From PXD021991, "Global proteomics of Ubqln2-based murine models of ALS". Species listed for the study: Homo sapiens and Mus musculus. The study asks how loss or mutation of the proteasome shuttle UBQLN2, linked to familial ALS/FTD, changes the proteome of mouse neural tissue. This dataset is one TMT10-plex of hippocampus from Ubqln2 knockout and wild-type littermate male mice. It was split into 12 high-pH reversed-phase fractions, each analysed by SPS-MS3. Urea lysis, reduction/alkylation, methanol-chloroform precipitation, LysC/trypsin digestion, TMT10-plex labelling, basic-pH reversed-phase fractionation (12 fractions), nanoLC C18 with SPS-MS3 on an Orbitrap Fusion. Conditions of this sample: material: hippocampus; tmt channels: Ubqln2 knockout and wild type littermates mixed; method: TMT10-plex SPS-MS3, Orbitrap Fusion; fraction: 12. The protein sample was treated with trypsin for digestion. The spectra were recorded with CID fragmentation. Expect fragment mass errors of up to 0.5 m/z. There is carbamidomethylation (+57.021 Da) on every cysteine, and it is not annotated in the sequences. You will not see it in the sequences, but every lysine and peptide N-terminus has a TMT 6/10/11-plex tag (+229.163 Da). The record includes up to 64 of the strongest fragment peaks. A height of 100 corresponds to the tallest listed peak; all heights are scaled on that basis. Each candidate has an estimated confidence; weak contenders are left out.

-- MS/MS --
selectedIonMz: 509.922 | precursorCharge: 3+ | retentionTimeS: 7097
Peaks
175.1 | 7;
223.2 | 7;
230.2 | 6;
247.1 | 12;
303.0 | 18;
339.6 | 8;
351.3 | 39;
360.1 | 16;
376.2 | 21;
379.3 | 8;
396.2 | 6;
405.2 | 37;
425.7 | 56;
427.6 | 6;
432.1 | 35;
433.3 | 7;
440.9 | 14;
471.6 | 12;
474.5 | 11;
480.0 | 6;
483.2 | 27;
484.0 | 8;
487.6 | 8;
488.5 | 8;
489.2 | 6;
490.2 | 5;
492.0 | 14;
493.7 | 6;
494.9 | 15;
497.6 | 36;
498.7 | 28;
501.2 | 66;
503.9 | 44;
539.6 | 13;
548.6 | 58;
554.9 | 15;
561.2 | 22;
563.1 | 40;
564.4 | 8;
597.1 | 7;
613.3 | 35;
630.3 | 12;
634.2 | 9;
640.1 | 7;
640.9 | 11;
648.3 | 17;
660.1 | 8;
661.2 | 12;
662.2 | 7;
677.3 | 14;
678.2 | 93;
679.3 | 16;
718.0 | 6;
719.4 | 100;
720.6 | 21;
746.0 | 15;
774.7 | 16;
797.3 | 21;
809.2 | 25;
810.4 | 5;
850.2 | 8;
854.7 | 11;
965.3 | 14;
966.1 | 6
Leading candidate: FALSAMDMEQR, almost certain, 99%
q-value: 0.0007 | Observed mass: 1526.744 Da
Ion assignments: y_1 (175.1); y_2 (303.0); y_3 (432.1); y_4 (563.1); y_5 (678.2); y_5 2+ (339.6); y_6 (809.2); y_6 2+ (405.2); y_7 2+ (440.9); b_3 (561.2); b_4 (648.3); b_5 (719.4); b_5 2+ (360.1); b_6 (850.2); b_6 2+ (425.7); b_7 (965.3); b_7 2+ (483.2); b_8 2+ (548.6); b_9 2+ (613.3); b_10 2+ (677.3); y_6-H2O 2+ (396.2); b_4-H2O (630.3); b_5-H2O 2+ (351.3); b_8-H2O 2+ (539.6); precursor-H2O 3+ (503.9); y_3 isotope (433.3); y_5 isotope (679.3); b_7 isotope (966.1)